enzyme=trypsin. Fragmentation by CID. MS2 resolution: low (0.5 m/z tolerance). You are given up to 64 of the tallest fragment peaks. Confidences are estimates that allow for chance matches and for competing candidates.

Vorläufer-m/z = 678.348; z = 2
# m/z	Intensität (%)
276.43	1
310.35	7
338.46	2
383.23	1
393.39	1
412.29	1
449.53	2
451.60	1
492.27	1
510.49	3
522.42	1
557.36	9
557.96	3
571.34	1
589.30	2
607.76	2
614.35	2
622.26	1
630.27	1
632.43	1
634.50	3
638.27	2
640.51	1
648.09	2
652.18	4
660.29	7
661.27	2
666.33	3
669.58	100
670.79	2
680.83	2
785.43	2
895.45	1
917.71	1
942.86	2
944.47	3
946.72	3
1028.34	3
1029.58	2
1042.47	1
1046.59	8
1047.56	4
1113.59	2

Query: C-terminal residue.
Lysine (K)

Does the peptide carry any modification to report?
No modification to report.

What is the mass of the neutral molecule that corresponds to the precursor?
The expression (m/z − 1.00728) × 2 evaluates to 1354.681 Da.

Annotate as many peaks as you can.
310.35 is y2, 510.49 is y4, 557.36 is y9^2, 638.27 is y5, 669.58 is precursor-18^2, 785.43 is y6, 1046.59 is b9, 1047.56 is b9 isotope, 1113.59 is y9

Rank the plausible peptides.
{"ELAEQFKAEYK": "high, 99%"}

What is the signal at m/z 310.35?
m/z 310.35 represents y2, namely the last 2 residues (YK), charge 1+.

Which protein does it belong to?
Pyruvate, phosphate dikinase (SAMN02745229_00955, A0A1M5W8Z3, Butyrivibrio fibrisolvens), residues 182 to 192 (other genes whose proteins hold it: 2).

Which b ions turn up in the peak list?
b9.

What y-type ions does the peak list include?
y2, y4, y5, y6 and y9.